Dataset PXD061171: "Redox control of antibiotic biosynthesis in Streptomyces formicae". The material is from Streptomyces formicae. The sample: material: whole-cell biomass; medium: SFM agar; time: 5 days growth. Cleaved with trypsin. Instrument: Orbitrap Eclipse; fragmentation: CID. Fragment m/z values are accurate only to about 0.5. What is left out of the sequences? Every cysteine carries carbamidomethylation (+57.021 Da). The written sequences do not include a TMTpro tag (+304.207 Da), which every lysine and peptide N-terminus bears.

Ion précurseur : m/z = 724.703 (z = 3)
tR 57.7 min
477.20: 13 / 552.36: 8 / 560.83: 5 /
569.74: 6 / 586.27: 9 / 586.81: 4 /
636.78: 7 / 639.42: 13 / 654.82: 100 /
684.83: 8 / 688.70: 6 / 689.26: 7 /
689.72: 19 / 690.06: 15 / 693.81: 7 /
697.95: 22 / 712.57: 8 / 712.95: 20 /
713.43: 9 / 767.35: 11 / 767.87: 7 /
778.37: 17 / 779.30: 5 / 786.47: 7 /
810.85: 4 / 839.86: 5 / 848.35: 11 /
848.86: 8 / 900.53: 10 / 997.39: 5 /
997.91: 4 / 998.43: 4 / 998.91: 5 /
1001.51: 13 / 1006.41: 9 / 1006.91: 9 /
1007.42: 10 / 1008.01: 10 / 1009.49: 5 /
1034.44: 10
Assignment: GDWN[+0.9840]GAGAHTNFSTK
Estimated probability: 0.98
Mods: deamidation on N4
Matched intensity: 41%
Neutral mass: 2171.087 Da
Residues the ladder does not order: G1-D2, W3-N4, G5-A8, T14-K15
Peak identities:
mz,ion
552.36,y2
639.42,y3
786.47,y4
900.53,y5
1001.51,y6
569.74,y7^2
697.95,y11^2
848.35,y13^2
477.20,b2
778.37,b4
1034.44,b8
586.27,b9^2
636.78,b10^2
693.81,b11^2
767.35,b12^2
810.85,b13^2
560.83,y7-18^2
684.83,b11-18^2
779.30,b4 13C